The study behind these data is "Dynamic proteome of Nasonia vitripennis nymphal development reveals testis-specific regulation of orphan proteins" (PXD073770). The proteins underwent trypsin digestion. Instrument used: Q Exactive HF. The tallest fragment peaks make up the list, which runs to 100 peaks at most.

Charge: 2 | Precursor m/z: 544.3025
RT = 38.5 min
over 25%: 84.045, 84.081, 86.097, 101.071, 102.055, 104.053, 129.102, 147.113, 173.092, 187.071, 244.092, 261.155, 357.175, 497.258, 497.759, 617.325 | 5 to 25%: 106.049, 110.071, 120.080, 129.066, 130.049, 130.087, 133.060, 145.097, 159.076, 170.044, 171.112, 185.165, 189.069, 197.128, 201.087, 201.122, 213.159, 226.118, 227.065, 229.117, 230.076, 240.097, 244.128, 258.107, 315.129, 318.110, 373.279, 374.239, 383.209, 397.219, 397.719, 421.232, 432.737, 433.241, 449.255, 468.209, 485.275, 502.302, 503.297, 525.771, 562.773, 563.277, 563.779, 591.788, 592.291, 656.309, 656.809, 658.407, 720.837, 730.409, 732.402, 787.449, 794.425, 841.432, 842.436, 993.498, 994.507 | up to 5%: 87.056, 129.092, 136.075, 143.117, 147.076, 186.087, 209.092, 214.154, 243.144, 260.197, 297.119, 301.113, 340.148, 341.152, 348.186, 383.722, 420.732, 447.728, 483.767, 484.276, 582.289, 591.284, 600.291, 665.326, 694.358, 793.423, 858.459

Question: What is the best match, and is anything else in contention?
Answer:
- TAQEADVILK, 99%

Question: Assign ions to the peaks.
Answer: imm L/I (86.097), imm E-H2O (84.045), imm E (102.055), imm Q (101.071), y1-H2O (129.102), imm K-NH3 (84.081), y1 (147.113), b2 (173.092), a2 (145.097), y9-NH3++ (485.275), y1-NH3 (130.087), y8-H2O++ (449.255), y7 (787.449), y6 (658.407), y3 (373.279), y2 (260.197)

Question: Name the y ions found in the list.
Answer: y1, y2, y3, y6 and y7.